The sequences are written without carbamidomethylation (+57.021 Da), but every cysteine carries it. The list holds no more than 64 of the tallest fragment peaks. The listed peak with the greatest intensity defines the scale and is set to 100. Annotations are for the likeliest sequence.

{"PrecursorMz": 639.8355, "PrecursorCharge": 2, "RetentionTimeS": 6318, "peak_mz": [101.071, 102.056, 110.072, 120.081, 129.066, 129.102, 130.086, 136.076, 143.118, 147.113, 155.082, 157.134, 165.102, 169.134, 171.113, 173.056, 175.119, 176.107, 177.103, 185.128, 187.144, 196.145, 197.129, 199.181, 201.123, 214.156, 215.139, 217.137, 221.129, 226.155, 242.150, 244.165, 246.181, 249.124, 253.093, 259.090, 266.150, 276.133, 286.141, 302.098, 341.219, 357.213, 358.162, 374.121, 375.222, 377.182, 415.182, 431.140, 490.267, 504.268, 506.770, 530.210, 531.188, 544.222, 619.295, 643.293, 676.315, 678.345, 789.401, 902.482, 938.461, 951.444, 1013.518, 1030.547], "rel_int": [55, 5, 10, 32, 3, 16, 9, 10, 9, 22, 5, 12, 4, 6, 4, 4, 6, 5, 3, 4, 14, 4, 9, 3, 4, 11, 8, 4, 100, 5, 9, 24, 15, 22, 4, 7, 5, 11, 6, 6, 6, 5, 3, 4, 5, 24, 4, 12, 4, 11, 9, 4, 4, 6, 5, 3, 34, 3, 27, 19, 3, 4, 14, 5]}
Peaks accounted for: 147.113 [y1], 246.181 [y2], 375.222 [y3], 504.268 [y4], 619.295 [y5], 676.315 [y6], 789.401 [y7], 902.482 [y8], 1030.547 [y9], 249.124 [b2], 377.182 [b3], 490.267 [b4], 129.102 [y1-H2O], 130.086 [y1-NH3], 357.213 [y3-H2O], 1013.518 [y9-NH3], 506.770 [y9-H2O^2], 221.129 [a2], 143.118 [int(LG-CO)], 171.113 [int(LG)], 173.056 [int(GD)], 214.156 [int(QL-CO)], 242.150 [int(QL)], 276.133 [int(FQ)], 286.141 [int(LGD)], 302.098 [int(GDE)], 358.162 [int(EEV)], 374.121 [int(DEE)], 415.182 [int(LGDE)], 431.140 [int(GDEE)], 101.071 [imm(Q)], 102.056 [imm(E)], 120.081 [imm(F)]
Possible peptides:
  TFQLLGDEEVK: almost certain, 99%
PTMs: none
Theoretical neutral mass: 1277.6503 Da
Precursor mass error: +4.8 ppm
Matched intensity: 73%
Bond coverage: 9 of 10
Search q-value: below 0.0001
Protein match: Lipid scramblase CLPTM1L (CELE_T13H5.8, Q95QB1)
Observed mass: 1277.656 Da
Residues whose order the peaks leave open: T1-F2

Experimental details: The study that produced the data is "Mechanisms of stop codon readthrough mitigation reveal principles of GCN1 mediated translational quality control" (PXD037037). Organisms in this study: Caenorhabditis elegans and Homo sapiens. Proteins were proteolysed with trypsin. The peptide ions were fragmented by HCD; the mass spectrometer was Q Exactive HF.